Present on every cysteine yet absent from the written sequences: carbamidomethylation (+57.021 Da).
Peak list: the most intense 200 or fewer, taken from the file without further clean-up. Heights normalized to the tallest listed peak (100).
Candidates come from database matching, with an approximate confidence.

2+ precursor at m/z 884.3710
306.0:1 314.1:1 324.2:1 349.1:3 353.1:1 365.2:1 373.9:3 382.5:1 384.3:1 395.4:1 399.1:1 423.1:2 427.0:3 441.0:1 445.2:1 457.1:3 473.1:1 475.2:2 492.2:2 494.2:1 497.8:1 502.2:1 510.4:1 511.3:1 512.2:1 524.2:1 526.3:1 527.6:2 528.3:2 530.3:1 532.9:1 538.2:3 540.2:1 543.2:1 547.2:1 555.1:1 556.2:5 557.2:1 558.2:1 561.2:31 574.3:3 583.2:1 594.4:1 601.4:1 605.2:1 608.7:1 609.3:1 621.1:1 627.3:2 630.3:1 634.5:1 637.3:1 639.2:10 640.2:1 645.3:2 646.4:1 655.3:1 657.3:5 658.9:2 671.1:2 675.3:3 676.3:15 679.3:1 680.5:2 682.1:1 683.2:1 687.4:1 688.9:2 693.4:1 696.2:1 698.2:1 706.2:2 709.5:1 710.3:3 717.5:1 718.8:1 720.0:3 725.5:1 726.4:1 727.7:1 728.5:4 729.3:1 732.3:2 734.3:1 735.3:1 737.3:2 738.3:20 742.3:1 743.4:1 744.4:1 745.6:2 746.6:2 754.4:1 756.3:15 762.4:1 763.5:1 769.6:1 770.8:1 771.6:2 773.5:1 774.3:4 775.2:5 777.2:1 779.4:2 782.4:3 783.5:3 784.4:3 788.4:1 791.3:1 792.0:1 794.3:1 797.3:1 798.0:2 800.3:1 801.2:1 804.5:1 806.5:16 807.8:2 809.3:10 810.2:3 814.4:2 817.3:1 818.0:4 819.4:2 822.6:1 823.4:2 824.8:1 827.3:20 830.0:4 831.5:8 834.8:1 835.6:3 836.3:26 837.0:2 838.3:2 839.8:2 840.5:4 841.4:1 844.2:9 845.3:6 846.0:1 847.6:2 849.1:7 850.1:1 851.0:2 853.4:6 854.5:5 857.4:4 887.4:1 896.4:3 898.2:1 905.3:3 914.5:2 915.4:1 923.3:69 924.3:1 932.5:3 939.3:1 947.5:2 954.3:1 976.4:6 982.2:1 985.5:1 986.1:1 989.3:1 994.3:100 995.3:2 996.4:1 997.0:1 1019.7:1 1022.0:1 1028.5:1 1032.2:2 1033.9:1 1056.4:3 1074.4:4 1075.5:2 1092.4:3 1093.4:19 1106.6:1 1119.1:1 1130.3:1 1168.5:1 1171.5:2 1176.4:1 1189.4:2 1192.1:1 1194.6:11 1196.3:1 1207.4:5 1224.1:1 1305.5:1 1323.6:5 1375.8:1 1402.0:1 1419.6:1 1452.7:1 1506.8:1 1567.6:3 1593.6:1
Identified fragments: 349.1 (y3+); 561.2 (y5+); 676.3 (y6+); 836.3 (y7+); 923.3 (y8+); 994.3 (y9+); 1093.4 (y10+); 1194.6 (y11+); 1323.6 (y12+); 1567.6 (y14+); 574.3 (b5+); 675.3 (b6+); 774.3 (b7+); 845.3 (b8+); 932.5 (b9+); 1092.4 (b10+); 1207.4 (b11+); 905.3 (y8-H2O+); 976.4 (y9-H2O+); 556.2 (b5-H2O+); 657.3 (b6-H2O+); 756.3 (b7-H2O+); 827.3 (b8-H2O+); 914.5 (b9-H2O+); 1074.4 (b10-H2O+); 1189.4 (b11-H2O+); 557.2 (b5-H2O+ isotope); 915.4 (b9-H2O+ isotope); 924.3 (y8+ isotope); 995.3 (y9+ isotope); 1075.5 (b10-H2O+ isotope)
Shortlist:
1. TVDEETVASCDPDSSR	99%
Modified residues: only the fixed ones
Formula: C68H110N20O33S
Calculated mass: 1766.7265 Da
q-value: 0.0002
Organism: Mus musculus
Measured neutral mass: 1766.727 Da
Residues the ladder does not order: T1-V2, D3-E4, P12-D13, S14-R16

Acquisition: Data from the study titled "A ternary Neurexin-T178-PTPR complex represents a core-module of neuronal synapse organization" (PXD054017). Organisms in this study: Mus musculus and Rattus norvegicus. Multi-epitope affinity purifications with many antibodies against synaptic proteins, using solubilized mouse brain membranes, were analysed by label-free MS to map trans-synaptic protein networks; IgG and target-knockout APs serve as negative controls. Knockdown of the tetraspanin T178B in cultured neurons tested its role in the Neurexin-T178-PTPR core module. Recorded for this sample: material: brain membrane fraction; treatment: affinity purification with anti-GBRG2; method: Orbitrap Elite, CID top10. Proteolytic enzyme: trypsin. Low-resolution MS/MS; allow 0.5 m/z on fragment masses.